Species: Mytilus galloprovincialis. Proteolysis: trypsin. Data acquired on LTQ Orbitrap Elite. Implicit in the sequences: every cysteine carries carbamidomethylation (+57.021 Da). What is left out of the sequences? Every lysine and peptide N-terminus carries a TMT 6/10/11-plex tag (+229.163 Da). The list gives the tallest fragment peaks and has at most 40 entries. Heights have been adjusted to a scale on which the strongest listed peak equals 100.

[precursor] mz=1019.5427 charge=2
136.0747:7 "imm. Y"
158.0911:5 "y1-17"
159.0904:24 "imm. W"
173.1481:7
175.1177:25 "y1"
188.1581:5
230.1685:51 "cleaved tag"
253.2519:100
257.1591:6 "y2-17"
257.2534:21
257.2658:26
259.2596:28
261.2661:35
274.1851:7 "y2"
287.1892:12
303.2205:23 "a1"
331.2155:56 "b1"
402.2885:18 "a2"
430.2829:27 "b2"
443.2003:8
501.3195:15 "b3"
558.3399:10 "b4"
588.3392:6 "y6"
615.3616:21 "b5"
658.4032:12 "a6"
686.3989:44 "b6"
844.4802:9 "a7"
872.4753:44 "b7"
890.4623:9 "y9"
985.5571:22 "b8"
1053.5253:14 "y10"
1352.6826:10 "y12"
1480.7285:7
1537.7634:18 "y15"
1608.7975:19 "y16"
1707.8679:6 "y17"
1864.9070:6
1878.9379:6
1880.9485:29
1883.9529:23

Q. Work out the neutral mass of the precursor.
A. The value is 2037.071 Da, the product of (m/z − 1.00728) and 2.

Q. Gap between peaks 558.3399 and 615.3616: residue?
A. That is a gap of 57.0217, so it matches glycine (G) (residue mass 57.0215).

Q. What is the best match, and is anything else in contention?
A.
* TVAGGAWIYSTNAAATVR, probability 0.99

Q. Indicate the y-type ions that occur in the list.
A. y1, y2, y6, y9, y10, y12, y15, y16 and y17.